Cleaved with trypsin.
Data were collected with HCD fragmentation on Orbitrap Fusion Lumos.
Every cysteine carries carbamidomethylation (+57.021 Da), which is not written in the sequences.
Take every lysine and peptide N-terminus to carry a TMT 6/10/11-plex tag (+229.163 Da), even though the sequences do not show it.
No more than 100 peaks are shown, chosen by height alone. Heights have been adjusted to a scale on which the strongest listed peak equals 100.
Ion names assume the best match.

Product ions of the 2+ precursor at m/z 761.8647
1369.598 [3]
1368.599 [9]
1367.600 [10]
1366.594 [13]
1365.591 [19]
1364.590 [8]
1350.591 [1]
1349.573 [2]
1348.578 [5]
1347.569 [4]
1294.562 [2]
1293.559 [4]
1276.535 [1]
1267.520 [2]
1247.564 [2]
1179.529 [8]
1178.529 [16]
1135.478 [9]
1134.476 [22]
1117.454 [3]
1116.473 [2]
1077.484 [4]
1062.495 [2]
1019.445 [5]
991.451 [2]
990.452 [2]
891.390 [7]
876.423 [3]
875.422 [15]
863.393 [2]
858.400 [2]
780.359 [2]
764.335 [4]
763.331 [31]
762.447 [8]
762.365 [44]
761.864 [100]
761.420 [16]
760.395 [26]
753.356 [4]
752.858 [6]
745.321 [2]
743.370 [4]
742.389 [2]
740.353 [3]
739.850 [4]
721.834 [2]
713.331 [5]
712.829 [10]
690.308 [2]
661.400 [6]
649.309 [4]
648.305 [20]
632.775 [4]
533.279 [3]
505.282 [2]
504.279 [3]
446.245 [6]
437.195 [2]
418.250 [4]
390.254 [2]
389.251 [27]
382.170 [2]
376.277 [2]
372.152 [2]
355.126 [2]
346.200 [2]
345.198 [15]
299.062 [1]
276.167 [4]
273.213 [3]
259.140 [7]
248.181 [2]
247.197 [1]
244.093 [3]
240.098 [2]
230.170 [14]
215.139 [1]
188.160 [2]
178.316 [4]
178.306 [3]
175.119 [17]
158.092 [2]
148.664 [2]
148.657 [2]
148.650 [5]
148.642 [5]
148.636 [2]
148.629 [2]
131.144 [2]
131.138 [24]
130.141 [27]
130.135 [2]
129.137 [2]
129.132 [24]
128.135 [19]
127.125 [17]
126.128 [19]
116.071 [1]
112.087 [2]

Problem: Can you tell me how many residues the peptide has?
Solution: The peptide is 11 residues long.

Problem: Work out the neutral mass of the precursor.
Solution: Using (m/z − 1.00728) × 2, the mass is 1521.715 Da.

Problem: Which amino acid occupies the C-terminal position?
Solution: That is arginine (R).

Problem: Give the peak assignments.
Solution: 175.119 = y1, 276.167 = y2, 389.251 = y3, 504.279 = y4, 875.422 = y7, 990.452 = y8, 1077.484 = y9, 1178.529 = y10, 345.198 = b1, 446.245 = b2, 533.279 = b3, 648.305 = b4, 891.390 = b6, 1019.445 = b7, 1134.476 = b8, 1247.564 = b9, 158.092 = y1-17, 259.140 = y2-17, 742.389 = y6-18, 743.370 = y6-17, 858.400 = y7-17, 745.321 = b5-18, 1116.473 = b8-18, 1117.454 = b8-17, 418.250 = a2, 863.393 = a6, 991.451 = a7, 752.858 = prec-18(2+), 761.864 = prec(2+), 215.139 = int. IT, 244.093 = int. DQ, 372.152 = int. DQQ, 112.087 = imm R-17, 230.170 = intact tag, 126.128 = reporter ion, 127.125 = reporter ion, 128.135 = reporter ion, 129.132 = reporter ion, 129.137 = reporter ion, 130.135 = reporter ion, 130.141 = reporter ion, 131.138 = reporter ion, 131.144 = reporter ion, 346.200 = b1 M+1, 390.254 = y3 M+1, 505.282 = y4 M+1, 649.309 = b4 M+1, 753.356 = prec-18(2+) M+1, 762.365 = prec(2+) M+1, 876.423 = y7 M+1, 1135.478 = b8 M+1, 1179.529 = y10 M+1

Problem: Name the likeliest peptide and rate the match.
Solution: DTSDDQQDITR (confidence 99%)

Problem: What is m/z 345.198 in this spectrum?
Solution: The peak at m/z 345.198 comes from b1, that is, the first residue (D), charge 1+.

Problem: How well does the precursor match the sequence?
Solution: Calculation gives m/z 761.8628, hence an error of +2.5 ppm.

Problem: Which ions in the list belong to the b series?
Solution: b1, b2, b3, b4, b6, b7, b8 and b9.

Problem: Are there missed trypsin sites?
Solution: Zero missed sites.